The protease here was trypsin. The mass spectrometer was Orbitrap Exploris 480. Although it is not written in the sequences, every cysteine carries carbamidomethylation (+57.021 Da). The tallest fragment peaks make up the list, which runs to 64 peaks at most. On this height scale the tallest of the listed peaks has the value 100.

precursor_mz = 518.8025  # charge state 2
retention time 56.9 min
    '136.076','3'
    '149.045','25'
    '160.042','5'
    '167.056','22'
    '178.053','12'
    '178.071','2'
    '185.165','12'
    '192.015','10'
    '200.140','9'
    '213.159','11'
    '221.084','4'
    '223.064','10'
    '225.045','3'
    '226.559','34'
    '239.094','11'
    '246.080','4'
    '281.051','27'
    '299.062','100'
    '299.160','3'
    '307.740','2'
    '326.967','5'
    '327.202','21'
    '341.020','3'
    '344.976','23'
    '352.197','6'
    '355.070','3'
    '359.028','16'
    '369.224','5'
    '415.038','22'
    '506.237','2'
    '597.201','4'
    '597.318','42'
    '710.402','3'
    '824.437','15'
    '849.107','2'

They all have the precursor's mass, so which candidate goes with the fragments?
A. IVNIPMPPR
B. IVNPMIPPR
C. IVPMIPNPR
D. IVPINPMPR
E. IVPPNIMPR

Chosen: A (IVNIPMPPR). Match counts for b and y ions: 7 for A, 5 for B, 2 for C, 2 for D and 2 for E.

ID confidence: 0.99
Annotation: {"369.224": "y3", "597.318": "y5", "299.160": "y5(2+)", "710.402": "y6", "824.437": "y7", "213.159": "b2", "327.202": "b3", "352.197": "y3-NH3", "185.165": "a2"}